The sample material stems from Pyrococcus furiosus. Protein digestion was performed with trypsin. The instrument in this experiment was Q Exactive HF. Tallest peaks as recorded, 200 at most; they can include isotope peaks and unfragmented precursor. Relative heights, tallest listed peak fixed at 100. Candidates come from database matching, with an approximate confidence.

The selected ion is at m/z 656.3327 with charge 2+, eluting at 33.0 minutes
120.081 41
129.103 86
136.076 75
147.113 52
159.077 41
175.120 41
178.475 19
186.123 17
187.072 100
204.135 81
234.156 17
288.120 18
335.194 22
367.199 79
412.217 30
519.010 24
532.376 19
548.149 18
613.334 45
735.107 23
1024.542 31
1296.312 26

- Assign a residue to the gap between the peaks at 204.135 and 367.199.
  gap=163.064; residue=tyrosine (Y); residue mass=163.063

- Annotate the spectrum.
    147.113 y(1)
  204.135 y(2)
  367.199 y(3)
  613.334 y(5)
  1024.542 y(9)
  187.072 b(2)
  288.120 b(3)
  129.103 y(1)-H2O
  186.123 y(2)-H2O
  412.217 y(7)-NH3++
  159.077 a(2)
  120.081 imm. F
  136.076 imm. Y

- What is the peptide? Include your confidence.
  GETPSNIFVYGK, 0.99

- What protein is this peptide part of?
  ORC1-type DNA replication protein (cdc6, P81413), residues 59 to 70.

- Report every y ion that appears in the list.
  y1, y2, y3, y5 and y9.

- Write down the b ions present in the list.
  b2 and b3.